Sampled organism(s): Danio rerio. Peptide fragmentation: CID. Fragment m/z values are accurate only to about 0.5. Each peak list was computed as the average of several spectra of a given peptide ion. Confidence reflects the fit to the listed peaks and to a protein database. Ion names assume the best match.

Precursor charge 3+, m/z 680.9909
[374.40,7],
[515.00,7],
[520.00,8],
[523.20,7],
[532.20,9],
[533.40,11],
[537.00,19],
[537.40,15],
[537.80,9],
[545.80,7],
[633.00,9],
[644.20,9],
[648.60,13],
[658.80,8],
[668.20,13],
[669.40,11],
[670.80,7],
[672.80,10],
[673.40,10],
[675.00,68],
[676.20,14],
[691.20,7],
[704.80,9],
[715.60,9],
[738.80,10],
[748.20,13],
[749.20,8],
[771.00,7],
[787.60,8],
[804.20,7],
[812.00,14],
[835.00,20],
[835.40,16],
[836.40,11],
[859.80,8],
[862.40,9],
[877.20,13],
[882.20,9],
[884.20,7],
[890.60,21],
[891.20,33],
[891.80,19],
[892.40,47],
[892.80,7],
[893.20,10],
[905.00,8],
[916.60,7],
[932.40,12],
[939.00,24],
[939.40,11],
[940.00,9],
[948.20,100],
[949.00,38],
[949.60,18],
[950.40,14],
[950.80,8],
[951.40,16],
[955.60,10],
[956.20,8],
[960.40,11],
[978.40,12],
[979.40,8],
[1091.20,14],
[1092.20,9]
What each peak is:
mz,ion
520.00,y(4)
748.20,y(6)
835.40,y(7)
532.20,y(9)^2
691.20,b(6)
877.20,b(7)
978.40,b(8)
1091.20,b(9)
704.80,b(12)^2
835.00,b(14)^2
891.20,b(15)^2
948.20,b(16)^2
523.20,y(9)-H2O^2
939.00,b(16)-H2O^2
675.00,parent-H2O^3
749.20,y(6) M+1
836.40,y(7) M+1
979.40,b(8) M+1
1092.20,b(9) M+1
Proposed peptide: NPNYDSWTIDSDIM[Oxidation]LIK
How sure: 99%
Chemical formula: C90H137N21O31S
Calculated monoisotopic mass: 2039.9510 Da
Bond coverage: 11 of 16